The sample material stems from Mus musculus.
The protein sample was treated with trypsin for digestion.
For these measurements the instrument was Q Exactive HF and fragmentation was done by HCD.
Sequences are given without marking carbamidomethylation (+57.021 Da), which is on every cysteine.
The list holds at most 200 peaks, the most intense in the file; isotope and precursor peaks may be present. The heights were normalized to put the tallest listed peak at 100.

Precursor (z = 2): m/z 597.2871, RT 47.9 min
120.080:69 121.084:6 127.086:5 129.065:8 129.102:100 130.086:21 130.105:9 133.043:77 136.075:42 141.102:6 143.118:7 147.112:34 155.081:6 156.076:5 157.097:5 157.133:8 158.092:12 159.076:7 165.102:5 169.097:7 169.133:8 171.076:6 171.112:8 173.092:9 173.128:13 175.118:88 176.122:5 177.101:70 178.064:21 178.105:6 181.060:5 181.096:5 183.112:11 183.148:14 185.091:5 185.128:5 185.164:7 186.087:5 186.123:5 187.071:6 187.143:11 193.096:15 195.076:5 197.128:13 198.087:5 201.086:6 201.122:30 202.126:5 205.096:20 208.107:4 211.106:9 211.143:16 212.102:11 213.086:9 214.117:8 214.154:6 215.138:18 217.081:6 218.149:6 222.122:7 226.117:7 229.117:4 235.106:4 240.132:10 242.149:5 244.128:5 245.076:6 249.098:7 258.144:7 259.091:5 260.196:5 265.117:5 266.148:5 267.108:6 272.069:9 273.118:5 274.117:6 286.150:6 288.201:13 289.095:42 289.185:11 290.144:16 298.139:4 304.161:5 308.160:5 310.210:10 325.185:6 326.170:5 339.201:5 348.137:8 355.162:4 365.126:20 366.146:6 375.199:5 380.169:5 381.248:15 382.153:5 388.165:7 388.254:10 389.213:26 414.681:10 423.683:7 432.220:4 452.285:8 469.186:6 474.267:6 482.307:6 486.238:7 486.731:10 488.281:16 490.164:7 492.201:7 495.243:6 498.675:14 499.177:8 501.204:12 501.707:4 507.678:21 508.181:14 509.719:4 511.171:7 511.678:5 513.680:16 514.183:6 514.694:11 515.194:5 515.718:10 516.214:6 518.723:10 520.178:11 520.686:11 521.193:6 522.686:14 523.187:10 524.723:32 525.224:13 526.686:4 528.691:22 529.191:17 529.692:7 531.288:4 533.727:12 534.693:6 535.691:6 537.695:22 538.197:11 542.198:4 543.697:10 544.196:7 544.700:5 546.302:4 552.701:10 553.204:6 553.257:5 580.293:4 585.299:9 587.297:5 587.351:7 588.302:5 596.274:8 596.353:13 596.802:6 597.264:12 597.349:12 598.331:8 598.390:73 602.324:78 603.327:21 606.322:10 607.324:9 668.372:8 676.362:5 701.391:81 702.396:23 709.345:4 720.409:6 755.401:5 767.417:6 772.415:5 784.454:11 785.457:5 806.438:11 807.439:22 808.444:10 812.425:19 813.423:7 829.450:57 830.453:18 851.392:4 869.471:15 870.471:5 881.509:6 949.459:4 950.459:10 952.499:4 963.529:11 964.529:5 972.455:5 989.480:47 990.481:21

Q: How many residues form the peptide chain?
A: 10 residues long.

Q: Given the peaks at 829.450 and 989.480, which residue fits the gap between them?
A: Gap of 160.030 observed, consistent with residue mass 160.031 for cysteine (C) with carbamidomethylation.

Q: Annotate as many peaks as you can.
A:
| m/z | ion |
|---|---|
| 175.118 | y1 |
| 290.144 | y2 |
| 389.213 | y3 |
| 488.281 | y4 |
| 602.324 | y5 |
| 701.391 | y6 |
| 829.450 | y7 |
| 989.480 | y8 |
| 495.243 | y8^2+ |
| 205.096 | b2 |
| 365.126 | b3 |
| 158.092 | y1-17 |
| 273.118 | y2-17 |
| 585.299 | y5-17 |
| 812.425 | y7-17 |
| 972.455 | y8-17 |
| 486.238 | y8-18^2+ |
| 486.731 | y8-17^2+ |
| 177.101 | a2 |
| 388.165 | internal CQV |
| 120.080 | immonium F |
| 133.043 | immonium C(cam) |
| 121.084 | immonium F 13C |
| 176.122 | y1 13C |
| 178.105 | a2 13C |
| 603.327 | y5 13C |
| 702.396 | y6 13C |
| 813.423 | y7-17 13C |
| 830.453 | y7 13C |
| 990.481 | y8 13C |

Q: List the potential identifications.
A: GFCQVNVVDR, probability 99%

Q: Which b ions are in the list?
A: b2 and b3.